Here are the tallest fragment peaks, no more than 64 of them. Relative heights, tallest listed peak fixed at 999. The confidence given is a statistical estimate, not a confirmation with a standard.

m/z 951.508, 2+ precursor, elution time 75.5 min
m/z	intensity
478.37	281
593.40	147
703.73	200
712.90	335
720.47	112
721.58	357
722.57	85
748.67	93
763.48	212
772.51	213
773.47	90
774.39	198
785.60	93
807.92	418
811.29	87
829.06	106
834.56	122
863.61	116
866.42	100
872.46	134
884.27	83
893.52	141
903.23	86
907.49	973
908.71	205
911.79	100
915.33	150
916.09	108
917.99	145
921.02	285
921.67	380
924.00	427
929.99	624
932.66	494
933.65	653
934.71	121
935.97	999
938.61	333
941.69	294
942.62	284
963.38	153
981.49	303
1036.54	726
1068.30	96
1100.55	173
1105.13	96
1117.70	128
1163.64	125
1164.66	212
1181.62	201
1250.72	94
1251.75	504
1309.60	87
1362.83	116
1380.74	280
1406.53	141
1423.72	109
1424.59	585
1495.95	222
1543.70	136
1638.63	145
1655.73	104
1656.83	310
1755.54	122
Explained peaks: 1036.54 = y9 | 1424.59 = b13 | 807.92 = y14 2+ | 921.67 = y8 | 721.58 = y6 | 712.90 = b13 2+ | 981.49 = b9 | 478.37 = y4 | 1164.66 = b11-NH3 | 1181.62 = b11 | 963.38 = b9-H2O | 593.40 = y5 | 1406.53 = b13-H2O | 872.46 = y15 2+ | 1163.64 = b11-H2O | 834.56 = y7 | 866.42 = b8 | 1309.60 = b12 | 722.57 = y6 isotope
Interpretation: ASELDESK[Label:13C(6)]DSIQDLIVK[Label:13C(6)]
Assignment confidence: 0.99
Modified residues: a heavy SILAC label on K8 and a heavy SILAC label on K17
Matched intensity: 31%
Cleavages seen: 8 of 16
Protein: Structural maintenance of chromosomes protein 3 (SMC3, P47037)
Location: 1016-1032

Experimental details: The sample was obtained from Saccharomyces cerevisiae. Sample details: material: daughter cells; treatment: alpha-factor synchronization; time: one cell cycle after G1 release; fraction: fraction 2. Peptides were generated by digestion with trypsin. Source instrument: LTQ Orbitrap. Fragment m/z values are accurate only to about 0.5.